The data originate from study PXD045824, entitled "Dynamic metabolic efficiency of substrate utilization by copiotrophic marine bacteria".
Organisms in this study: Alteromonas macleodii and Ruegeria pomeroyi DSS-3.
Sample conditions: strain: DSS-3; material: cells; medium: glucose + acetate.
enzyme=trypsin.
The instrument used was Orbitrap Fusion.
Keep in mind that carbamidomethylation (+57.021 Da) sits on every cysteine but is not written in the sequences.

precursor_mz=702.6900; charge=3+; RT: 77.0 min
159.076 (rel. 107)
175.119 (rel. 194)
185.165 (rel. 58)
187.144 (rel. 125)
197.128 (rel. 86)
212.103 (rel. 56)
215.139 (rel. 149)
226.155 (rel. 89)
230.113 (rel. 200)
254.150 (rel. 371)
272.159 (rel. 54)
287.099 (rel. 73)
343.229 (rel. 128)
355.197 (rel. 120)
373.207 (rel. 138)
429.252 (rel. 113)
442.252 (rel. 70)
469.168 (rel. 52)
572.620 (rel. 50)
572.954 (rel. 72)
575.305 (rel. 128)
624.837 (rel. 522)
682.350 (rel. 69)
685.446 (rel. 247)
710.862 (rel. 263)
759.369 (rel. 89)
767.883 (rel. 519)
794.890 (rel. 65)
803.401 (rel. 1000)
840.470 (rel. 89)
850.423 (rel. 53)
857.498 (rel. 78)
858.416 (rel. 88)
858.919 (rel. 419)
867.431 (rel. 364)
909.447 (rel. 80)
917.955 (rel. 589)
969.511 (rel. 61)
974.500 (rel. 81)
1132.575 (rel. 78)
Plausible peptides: {"GTLTQANGDVYEGDLIAGRR": 0.99}
Formula: C88H144N28O32; Monoisotopic mass: 2105.0501 Da; Precursor error: -0.9 ppm; Share of listed intensity explained: 94%; From protein: MORN repeat protein (SPO0425, Q5LWB7); Protein positions: 212-231; Neutral mass: 2105.048 Da
Fragment matches:
803.40 y15(2+)
917.96 y17(2+)
624.84 y11(2+)
767.88 y14(2+)
858.92 y16-17(2+)
254.15 b3-18
867.43 y16(2+)
710.86 y13(2+)
685.45 y6
230.11 internal TQ
175.12 y1
215.14 internal TL
373.21 b4
575.31 y10(2+)
343.23 y6(2+)
187.14 internal TL-28
355.20 b4-18
429.25 y8(2+)
159.08 b2
759.37 y14-17(2+)
840.47 y8-17
197.13 internal TL-18
974.50 y18(2+)
909.45 y17-17(2+)
1132.58 y10-17
857.50 y8
287.10 internal NGD
442.25 y4-17
682.35 y12(2+)
794.89 y15-17(2+)
969.51 y9-17
212.10 internal TQ-18
272.16 b3